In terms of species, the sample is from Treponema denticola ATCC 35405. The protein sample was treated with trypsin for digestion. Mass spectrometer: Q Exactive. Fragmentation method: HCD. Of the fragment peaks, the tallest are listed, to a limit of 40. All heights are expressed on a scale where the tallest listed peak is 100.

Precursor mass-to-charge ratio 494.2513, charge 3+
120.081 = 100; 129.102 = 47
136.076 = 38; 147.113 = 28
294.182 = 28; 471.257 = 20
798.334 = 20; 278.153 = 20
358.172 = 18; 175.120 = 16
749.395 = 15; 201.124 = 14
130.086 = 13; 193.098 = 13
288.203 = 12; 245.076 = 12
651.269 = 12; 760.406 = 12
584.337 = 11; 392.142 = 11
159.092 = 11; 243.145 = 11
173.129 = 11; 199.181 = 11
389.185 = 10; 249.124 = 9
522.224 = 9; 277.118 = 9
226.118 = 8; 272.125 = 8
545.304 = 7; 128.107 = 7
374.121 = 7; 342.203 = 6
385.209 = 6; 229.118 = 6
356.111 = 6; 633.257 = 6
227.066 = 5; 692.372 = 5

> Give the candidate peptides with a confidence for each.
1) NKDLIVFEDEMK (confidence 99%)

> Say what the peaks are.
120.081: imm F; 129.102: y1-H2O; 130.086: y1-NH3; 147.113: y1; 201.124: int(DL-CO); 226.118: b2-NH3; 227.066: int(ED-H2O); 229.118: int(DL); 243.145: b2; 245.076: int(ED); 249.124: int(FE-CO); 277.118: int(FE); 278.153: y2; 342.203: int(DLI); 356.111: int(EDE-H2O); 358.172: b3; 374.121: int(EDE); 389.185: y3-H2O; 392.142: int(FED); 471.257: b4; 522.224: y4; 584.337: b5; 633.257: y5-H2O; 651.269: y5; 798.334: y6

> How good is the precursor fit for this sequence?
The calculated m/z is 494.2499, so the error is +2.8 ppm.